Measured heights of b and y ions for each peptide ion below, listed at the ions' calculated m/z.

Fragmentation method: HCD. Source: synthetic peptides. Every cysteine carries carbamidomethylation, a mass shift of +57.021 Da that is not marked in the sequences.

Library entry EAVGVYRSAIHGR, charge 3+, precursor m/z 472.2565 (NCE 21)
643.360, 4 = y12^2+
640.353, 2 = y6
607.841, 47 = y11^2+
558.307, 100 = y10^2+
529.796, 9 = y9^2+
482.283, 6 = y4
480.262, 42 = y8^2+
398.730, 3 = y7^2+
369.199, 8 = y3
300.155, 4 = b3
232.140, 1 = y2
201.087, 15 = b2
185.103, 4 = y3^2+

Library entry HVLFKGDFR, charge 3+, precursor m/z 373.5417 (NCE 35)
769.399, 8 = y6
622.331, 12 = y5
494.236, 38 = y4
491.279, 3 = y8^2+
437.214, 3 = y3
350.219, 18 = b3
322.187, 100 = y2
311.669, 4 = y5^2+
237.135, 39 = b2
175.119, 37 = y1

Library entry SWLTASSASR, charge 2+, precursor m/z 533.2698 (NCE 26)
792.421, 100 = y8
679.337, 98 = y7
578.289, 36 = y6
559.287, 2 = b5
507.252, 29 = y5
489.754, 2 = y9^2+
488.250, 6 = b4
420.220, 7 = y4
396.714, 4 = y8^2+
387.203, 19 = b3
333.188, 3 = y3
274.119, 100 = b2
262.151, 1 = y2
175.119, 3 = y1

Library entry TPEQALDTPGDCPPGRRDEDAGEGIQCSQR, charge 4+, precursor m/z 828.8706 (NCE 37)
1349.575, 7 = y12
1229.035, 4 = y22^2+
1220.532, 12 = y11
1105.505, 46 = y10
1094.484, 12 = y19^2+
1038.792, 10 = y28^3+
1034.468, 7 = y9
1014.469, 5 = y18^2+
995.777, 8 = y27^3+
965.943, 2 = y17^2+
953.091, 30 = y26^3+
929.412, 22 = y25^3+
917.416, 3 = y16^2+
891.717, 19 = y24^3+
853.375, 60 = y23^3+
848.404, 23 = y7
841.366, 4 = b24^3+
819.693, 31 = y22^3+
810.855, 3 = y14^2+
787.342, 4 = y21^3+
768.334, 4 = y20^3+
755.357, 8 = b7
729.992, 100 = y19^3+
678.299, 12 = y5
676.649, 8 = y18^3+
644.298, 3 = y17^3+
550.240, 6 = y4
527.246, 9 = b5
456.209, 12 = b4
390.210, 4 = y3
328.150, 15 = b3
199.108, 48 = b2
175.119, 20 = y1

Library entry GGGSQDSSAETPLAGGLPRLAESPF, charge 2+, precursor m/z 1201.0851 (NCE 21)
1899.981, 8 = y19
1812.949, 5 = y18
1738.835, 2 = b19
1725.917, 8 = y17
1654.880, 13 = y16
1525.837, 29 = y15
1485.682, 35 = b17
1424.790, 98 = y14
1372.598, 5 = b16
1327.737, 3 = y13
1315.576, 6 = b15
1258.555, 34 = b14
1214.653, 29 = y12
1187.517, 22 = b13
1144.064, 6 = y23^2+
1143.616, 71 = y11
1118.546, 6 = b24^2+
1115.553, 4 = y22^2+
1086.594, 17 = y10
1072.037, 5 = y21^2+
1070.019, 94 = b23^2+
1029.573, 8 = y9
1026.503, 40 = b22^2+
977.381, 79 = b11
961.982, 11 = b21^2+
950.494, 3 = y19^2+
926.463, 2 = b20^2+
916.489, 100 = y8
876.333, 36 = b10
819.436, 3 = y7
747.290, 17 = b9
676.253, 10 = b8
663.335, 5 = y6
589.221, 9 = b7
550.251, 7 = y5
502.189, 26 = b6
479.214, 5 = y4
387.162, 6 = b5
350.171, 29 = y3
263.139, 42 = y2

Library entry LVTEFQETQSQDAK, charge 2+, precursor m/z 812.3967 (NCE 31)
1411.634, 81 = y12
1310.586, 42 = y11
1181.543, 99 = y10
1034.475, 75 = y9
906.416, 93 = y8
847.420, 5 = b7
777.374, 90 = y7
718.377, 3 = b6
706.320, 4 = y12^2+
676.326, 35 = y6
591.275, 19 = y10^2+
590.318, 6 = b5
548.267, 71 = y5
461.235, 14 = y4
443.250, 25 = b4
333.177, 27 = y3
314.207, 42 = b3
218.150, 30 = y2
213.160, 100 = b2
147.113, 22 = y1

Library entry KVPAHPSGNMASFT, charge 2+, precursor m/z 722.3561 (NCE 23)
1216.542, 26 = y12
1177.578, 18 = b12
1090.546, 21 = b11
911.393, 51 = y9
662.827, 100 = b13^2+
608.774, 17 = y12^2+
589.293, 49 = b12^2+
545.777, 37 = b11^2+
533.319, 30 = b5
267.134, 29 = y2
228.171, 22 = b2
120.066, 24 = y1

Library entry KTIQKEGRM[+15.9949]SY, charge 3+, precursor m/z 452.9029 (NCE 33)
1014.467, 35 = y8
886.409, 65 = y7
758.314, 95 = y6
629.271, 86 = y5
614.803, 100 = y10^2+
564.279, 38 = y9^2+
507.737, 34 = y8^2+
471.293, 12 = b4
471.280, 12 = b8^2+
443.708, 22 = y7^2+
343.234, 10 = b3
269.113, 9 = y2
230.150, 7 = b2
182.081, 29 = y1

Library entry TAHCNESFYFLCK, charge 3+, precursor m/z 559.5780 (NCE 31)
964.460, 15 = y7
947.368, 20 = b8
877.428, 38 = y6
800.299, 35 = b7
730.359, 77 = y5
713.267, 26 = b6
584.225, 17 = b5
567.296, 100 = y4
470.182, 8 = b4
439.217, 4 = y6^2+
420.228, 64 = y3
400.653, 10 = b7^2+
365.683, 9 = y5^2+
357.137, 12 = b6^2+
310.151, 10 = b3
307.143, 79 = y2
284.152, 4 = y4^2+
173.092, 5 = b2
147.113, 37 = y1

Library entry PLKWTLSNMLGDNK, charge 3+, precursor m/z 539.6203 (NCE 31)
1071.566, 7 = b9
940.525, 16 = b8
878.404, 37 = y8
826.482, 7 = b7
791.372, 31 = y7
703.858, 7 = y12^2+
677.329, 36 = y6
626.366, 4 = b5
546.288, 92 = y5
433.204, 100 = y4
376.183, 5 = y3
339.239, 7 = b3
261.156, 68 = y2
211.144, 7 = b2
147.113, 33 = y1

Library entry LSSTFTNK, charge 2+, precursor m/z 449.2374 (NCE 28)
784.384, 98 = y7
697.352, 100 = y6
610.320, 20 = y5
509.272, 29 = y4
362.203, 12 = y3
261.156, 15 = y2
201.123, 62 = b2
147.113, 68 = y1

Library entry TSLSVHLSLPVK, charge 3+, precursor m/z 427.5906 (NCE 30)
979.594, 22 = y9
938.531, 2 = b9
892.561, 12 = y8
793.493, 52 = y7
738.414, 2 = b7
656.434, 66 = y6
590.358, 46 = y11^2+
546.842, 51 = y10^2+
543.350, 50 = y5
490.300, 67 = y9^2+
456.318, 11 = y4
446.784, 23 = y8^2+
413.227, 1 = b8^2+
397.250, 100 = y7^2+
343.234, 80 = y3
246.181, 11 = y2
189.087, 43 = b2
147.113, 67 = y1

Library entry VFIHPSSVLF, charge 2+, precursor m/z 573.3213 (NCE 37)
980.556, 6 = b9
867.472, 18 = b8
768.404, 23 = b7
681.372, 8 = b6
497.287, 55 = b4
279.170, 25 = y2
247.144, 9 = b2
166.086, 100 = y1